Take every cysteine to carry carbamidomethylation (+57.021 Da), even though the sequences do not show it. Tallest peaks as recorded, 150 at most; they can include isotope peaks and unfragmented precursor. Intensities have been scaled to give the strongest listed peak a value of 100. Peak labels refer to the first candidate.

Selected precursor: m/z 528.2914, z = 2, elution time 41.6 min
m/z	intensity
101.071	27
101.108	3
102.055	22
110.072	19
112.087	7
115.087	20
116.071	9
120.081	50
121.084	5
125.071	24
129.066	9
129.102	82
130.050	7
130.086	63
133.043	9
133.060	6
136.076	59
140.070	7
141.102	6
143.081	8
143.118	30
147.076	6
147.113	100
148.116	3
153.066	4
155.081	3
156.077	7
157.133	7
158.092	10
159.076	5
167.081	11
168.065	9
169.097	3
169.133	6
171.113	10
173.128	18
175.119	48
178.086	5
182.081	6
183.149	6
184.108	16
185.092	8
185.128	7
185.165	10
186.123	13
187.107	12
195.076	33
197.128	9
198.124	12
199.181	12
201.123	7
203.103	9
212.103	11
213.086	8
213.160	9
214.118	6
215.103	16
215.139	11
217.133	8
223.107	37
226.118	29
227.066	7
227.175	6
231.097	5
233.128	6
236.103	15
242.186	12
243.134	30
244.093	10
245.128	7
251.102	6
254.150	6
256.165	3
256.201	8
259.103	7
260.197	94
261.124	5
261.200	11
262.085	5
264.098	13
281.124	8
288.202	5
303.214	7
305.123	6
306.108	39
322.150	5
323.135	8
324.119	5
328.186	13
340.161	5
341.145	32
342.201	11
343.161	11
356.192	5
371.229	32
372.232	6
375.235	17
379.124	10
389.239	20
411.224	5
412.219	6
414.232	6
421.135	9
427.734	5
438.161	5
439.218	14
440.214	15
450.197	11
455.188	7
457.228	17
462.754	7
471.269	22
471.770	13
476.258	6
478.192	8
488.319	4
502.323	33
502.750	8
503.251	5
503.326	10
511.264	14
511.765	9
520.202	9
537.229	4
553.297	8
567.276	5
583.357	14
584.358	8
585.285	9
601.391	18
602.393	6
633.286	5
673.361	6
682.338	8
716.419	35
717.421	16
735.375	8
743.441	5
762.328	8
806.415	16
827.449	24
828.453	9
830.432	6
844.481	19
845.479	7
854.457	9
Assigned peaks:
147.113	y1+ +K
260.197	y2+ +I
389.239	y3+ +E
502.323	y4+ +L
601.391	y5+ +V
716.419	y6+ +D
844.481	y7+ +Q
471.269	y8++ +P
212.103	b2+ +NP
340.161	b3+ +Q
455.188	b4+ +D
129.102	y1-H2O+
130.086	y1-NH3+
242.186	y2-H2O+
371.229	y3-H2O+
827.449	y7-NH3+
414.232	y7-NH3++
462.754	y8-NH3++
195.076	b2-NH3+
322.150	b3-H2O+
323.135	b3-NH3+
438.161	b4-NH3+
537.229	b5-NH3+
184.108	a2+
328.186	internal-DVL
341.145	internal-PQD
342.201	internal-VLE
343.161	internal-QDV
440.214	internal-PQDV
457.228	internal-DVLE
553.297	internal-PQDVL
682.338	internal-PQDVLE
101.071	immonium Q
101.108	immonium K
102.055	immonium E
148.116	y1+ isotope
261.200	y2+ isotope
372.232	y3-H2O+ isotope
471.770	y8++ isotope
503.326	y4+ isotope
602.393	y5+ isotope
717.421	y6+ isotope
828.453	y7-NH3+ isotope
845.479	y7+ isotope
Putative peptide: NPQDVLEIK
Posterior probability: 99%
Modified residues: none
Chemical formula: C46H78N12O16
Calculated mass: 1054.5659 Da
Mass error: +2.2 ppm
Share of listed intensity explained: 45%
Protein: Pyruvate kinase (Synpcc7942_0098, Q31S39)
Neutral mass: 1054.568 Da
Order not fixed by the main ion series: none

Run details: Species sampled: Synechococcus elongatus PCC 7942 = FACHB-805. Conditions of this sample: strain: PCC 7942; material: isolated thylakoid membranes; genotype: wild type; medium: BG11; treatment: growth light (40 µmol photons m-2 s-1); time: 14 days. Protein digestion was performed with trypsin. The spectra were recorded on Q Exactive.